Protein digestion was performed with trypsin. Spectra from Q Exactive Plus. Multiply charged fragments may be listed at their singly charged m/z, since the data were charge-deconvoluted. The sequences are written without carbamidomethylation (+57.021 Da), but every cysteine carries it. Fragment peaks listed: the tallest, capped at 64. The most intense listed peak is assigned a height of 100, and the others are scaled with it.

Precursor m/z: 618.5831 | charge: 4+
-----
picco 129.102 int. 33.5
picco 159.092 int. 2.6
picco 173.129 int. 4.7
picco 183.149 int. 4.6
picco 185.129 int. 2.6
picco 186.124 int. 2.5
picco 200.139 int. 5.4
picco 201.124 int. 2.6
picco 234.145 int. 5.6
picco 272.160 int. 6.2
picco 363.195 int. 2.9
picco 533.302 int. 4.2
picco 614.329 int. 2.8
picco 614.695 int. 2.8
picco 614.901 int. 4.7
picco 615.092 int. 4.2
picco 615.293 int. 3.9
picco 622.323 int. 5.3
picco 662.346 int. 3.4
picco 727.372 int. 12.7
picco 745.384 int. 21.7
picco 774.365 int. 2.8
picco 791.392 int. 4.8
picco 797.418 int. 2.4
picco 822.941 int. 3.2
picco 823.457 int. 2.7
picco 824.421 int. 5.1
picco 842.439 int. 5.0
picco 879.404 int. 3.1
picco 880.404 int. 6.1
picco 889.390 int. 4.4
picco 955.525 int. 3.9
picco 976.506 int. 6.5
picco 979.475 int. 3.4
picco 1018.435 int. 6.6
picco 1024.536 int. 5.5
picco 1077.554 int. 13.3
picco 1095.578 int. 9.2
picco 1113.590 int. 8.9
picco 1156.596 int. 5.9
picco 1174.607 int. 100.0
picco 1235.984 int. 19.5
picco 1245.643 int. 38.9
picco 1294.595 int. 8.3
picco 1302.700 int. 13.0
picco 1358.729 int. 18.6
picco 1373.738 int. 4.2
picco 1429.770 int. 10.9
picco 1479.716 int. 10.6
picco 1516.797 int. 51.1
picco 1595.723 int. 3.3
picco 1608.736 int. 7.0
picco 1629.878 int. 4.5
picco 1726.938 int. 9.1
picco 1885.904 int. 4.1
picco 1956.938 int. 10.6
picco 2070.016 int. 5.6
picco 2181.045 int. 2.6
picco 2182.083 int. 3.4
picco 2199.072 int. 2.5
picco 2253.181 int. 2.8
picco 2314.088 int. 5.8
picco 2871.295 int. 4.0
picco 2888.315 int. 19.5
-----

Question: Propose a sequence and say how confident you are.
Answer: KTVQSNSPISALAPTGKEEGLSTR
Reliability: high

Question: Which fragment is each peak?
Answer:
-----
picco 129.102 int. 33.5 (none)
picco 159.092 int. 2.6 (none)
picco 173.129 int. 4.7 (internal-TV-CO)
picco 183.149 int. 4.6 (none)
picco 185.129 int. 2.6 (internal-AL)
picco 186.124 int. 2.5 (internal-GK)
picco 200.139 int. 5.4 (none)
picco 201.124 int. 2.6 (internal-TV)
picco 234.145 int. 5.6 (none)
picco 272.160 int. 6.2 (internal-ISA)
picco 363.195 int. 2.9 (y3)
picco 533.302 int. 4.2 (y5)
picco 614.329 int. 2.8 (precursor-NH3⁴⁺)
picco 614.695 int. 2.8 (none)
picco 614.901 int. 4.7 (none)
picco 615.092 int. 4.2 (none)
picco 615.293 int. 3.9 (none)
picco 622.323 int. 5.3 (none)
picco 662.346 int. 3.4 (y6)
picco 727.372 int. 12.7 (b7-H2O)
picco 745.384 int. 21.7 (b7)
picco 774.365 int. 2.8 (y7-NH3)
picco 791.392 int. 4.8 (y7)
picco 797.418 int. 2.4 (none)
picco 822.941 int. 3.2 (none)
picco 823.457 int. 2.7 (none)
picco 824.421 int. 5.1 (b8-H2O)
picco 842.439 int. 5.0 (b8)
picco 879.404 int. 3.1 (none)
picco 880.404 int. 6.1 (none)
picco 889.390 int. 4.4 (none)
picco 955.525 int. 3.9 (b9)
picco 976.506 int. 6.5 (y9)
picco 979.475 int. 3.4 (none)
picco 1018.435 int. 6.6 (none)
picco 1024.536 int. 5.5 (b10-H2O)
picco 1077.554 int. 13.3 (y10)
picco 1095.578 int. 9.2 (b11-H2O)
picco 1113.590 int. 8.9 (b11)
picco 1156.596 int. 5.9 (y11-H2O)
picco 1174.607 int. 100.0 (y11)
picco 1235.984 int. 19.5 (none)
picco 1245.643 int. 38.9 (y12)
picco 1294.595 int. 8.3 (none)
picco 1302.700 int. 13.0 (none)
picco 1358.729 int. 18.6 (y13)
picco 1373.738 int. 4.2 (none)
picco 1429.770 int. 10.9 (y14)
picco 1479.716 int. 10.6 (none)
picco 1516.797 int. 51.1 (y15)
picco 1595.723 int. 3.3 (none)
picco 1608.736 int. 7.0 (none)
picco 1629.878 int. 4.5 (y16)
picco 1726.938 int. 9.1 (y17)
picco 1885.904 int. 4.1 (none)
picco 1956.938 int. 10.6 (none)
picco 2070.016 int. 5.6 (none)
picco 2181.045 int. 2.6 (none)
picco 2182.083 int. 3.4 (none)
picco 2199.072 int. 2.5 (none)
picco 2253.181 int. 2.8 (none)
picco 2314.088 int. 5.8 (none)
picco 2871.295 int. 4.0 (none)
picco 2888.315 int. 19.5 (none)
-----

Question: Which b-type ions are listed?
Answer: b7, b8, b9 and b11.

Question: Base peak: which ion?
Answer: m/z 1174.607 represents y11, namely the last 11 residues (PTGKEEGLSTR), charge 1+.

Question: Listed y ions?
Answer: y3, y5, y6, y7, y9, y10, y11, y12, y13, y14, y15, y16 and y17.

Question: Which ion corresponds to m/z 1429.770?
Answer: You are looking at y14 at m/z 1429.770, which corresponds to the last 14 residues (ALAPTGKEEGLSTR), charge 1+.